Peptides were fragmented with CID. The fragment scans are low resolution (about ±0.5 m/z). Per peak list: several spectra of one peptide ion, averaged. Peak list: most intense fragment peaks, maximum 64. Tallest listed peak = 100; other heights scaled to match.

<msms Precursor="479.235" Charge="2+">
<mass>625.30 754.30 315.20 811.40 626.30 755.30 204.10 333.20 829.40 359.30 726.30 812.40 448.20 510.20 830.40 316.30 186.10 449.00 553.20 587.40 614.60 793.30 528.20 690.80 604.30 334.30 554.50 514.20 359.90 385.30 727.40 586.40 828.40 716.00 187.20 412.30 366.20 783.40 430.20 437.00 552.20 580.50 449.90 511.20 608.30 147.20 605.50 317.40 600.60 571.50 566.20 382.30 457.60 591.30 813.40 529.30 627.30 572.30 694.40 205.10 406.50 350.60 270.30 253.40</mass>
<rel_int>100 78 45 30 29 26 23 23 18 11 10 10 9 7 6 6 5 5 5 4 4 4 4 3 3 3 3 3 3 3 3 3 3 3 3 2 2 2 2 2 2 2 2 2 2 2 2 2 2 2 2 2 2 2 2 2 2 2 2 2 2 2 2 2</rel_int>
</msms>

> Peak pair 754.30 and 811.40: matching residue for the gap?
Measured gap 57.10 versus residue mass 57.02: a match to glycine (G).

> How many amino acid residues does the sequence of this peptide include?
8 residues in total.

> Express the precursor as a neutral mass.
Evaluating 2 × (m/z − 1.00728) gives 956.455 Da.

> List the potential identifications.
Q(pyro)ELRDEGK
Chance of being right: 99%

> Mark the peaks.
* 147.20 = y1
* 186.10 = y2-H2O
* 204.10 = y2
* 315.20 = y3-H2O
* 333.20 = y3
* 359.30 = y6++
* 430.20 = y4-H2O
* 448.20 = y4
* 510.20 = b4
* 511.20 = b4 isotope
* 604.30 = y5
* 608.30 = b5-NH3
* 625.30 = b5
* 626.30 = b5 isotope
* 726.30 = a6
* 754.30 = b6
* 755.30 = b6 isotope
* 783.40 = a7
* 793.30 = b7-H2O
* 811.40 = b7
* 812.40 = b7 isotope
* 828.40 = y7-H2O
* 829.40 = y7-NH3
* 830.40 = y7-NH3 isotope

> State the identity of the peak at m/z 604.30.
Ion y5 is the peak at m/z 604.30: the last 5 residues (RDEGK), charge 1+.

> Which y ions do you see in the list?
y1, y2, y3, y4, y5 and y6.

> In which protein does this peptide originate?
Phosphoenolpyruvate-protein phosphotransferase (ptsI, P08839), residues 411 to 418.

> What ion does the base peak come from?
The ion observed at m/z 625.30 is b5. It represents the first 5 residues (QELRD), charge 1+.